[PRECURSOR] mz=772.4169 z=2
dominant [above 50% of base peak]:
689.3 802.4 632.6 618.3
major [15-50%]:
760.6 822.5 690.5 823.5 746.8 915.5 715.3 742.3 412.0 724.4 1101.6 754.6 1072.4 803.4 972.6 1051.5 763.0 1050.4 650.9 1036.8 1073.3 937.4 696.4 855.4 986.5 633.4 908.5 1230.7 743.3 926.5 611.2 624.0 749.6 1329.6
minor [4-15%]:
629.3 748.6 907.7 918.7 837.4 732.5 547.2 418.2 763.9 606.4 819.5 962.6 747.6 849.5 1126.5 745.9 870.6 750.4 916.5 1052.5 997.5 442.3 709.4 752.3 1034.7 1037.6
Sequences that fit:
1. LTVEDAIIAAEAEAK - 99%
PTMs: none
Calculated monoisotopic mass: 1542.8141 Da
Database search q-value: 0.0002
Order not fixed by the main ion series: L1-T2, A12-K15
Peak identities:
* 689.3 = y7
* 802.4 = y8
* 618.3 = y6
* 915.5 = y9
* 742.3 = b7
* 724.4 = b7-H2O
* 1101.6 = y11
* 803.4 = y8 M+1
* 855.4 = b8
* 986.5 = y10
* 908.5 = b9-H2O
* 1230.7 = y12
* 743.3 = b7 M+1
* 926.5 = b9
* 611.2 = b6-H2O
* 1329.6 = y13
* 629.3 = b6
* 837.4 = b8-H2O
* 547.2 = y5
* 418.2 = y4
* 1126.5 = b11
* 916.5 = y9 M+1
* 997.5 = b10

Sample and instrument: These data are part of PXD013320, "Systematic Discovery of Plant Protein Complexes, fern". The sample was obtained from Ceratopteris richardii. Sample conditions: run type: fraction series; material: frond extract; extract: native extract, size exclusion chromatography. For digestion, trypsin was used. These spectra were measured on Orbitrap Fusion. Expect fragment mass errors of up to 0.5 m/z.